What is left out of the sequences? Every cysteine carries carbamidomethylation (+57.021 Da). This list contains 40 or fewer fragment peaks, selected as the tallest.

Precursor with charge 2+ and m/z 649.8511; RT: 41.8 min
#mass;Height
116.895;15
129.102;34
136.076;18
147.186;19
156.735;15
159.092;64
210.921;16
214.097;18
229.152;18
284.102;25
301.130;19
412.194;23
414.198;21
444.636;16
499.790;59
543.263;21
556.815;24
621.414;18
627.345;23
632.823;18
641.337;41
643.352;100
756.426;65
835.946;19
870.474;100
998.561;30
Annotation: 229.152 (y2), 643.352 (y6), 756.426 (y7), 870.474 (y8), 998.561 (y9), 499.790 (y9^2), 556.815 (y10^2), 301.130 (b2), 543.263 (b4), 284.102 (b2-NH3), 412.194 (b3-NH3), 641.337 (prec-NH3^2), 159.092 (imm(W))
ID: WNKNIGSNRPL [near certain]
Mods: none
Monoisotopic mass: 1297.6891 Da
From protein: Succinate dehydrogenase cytochrome b560 subunit, mitochondrial (SDHC, Q99643)

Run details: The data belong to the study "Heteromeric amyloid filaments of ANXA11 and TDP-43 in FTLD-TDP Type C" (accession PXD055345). Sample: Homo sapiens. Digestion enzyme: chymotrypsin. MS/MS on Q Exactive Plus, fragmentation by HCD.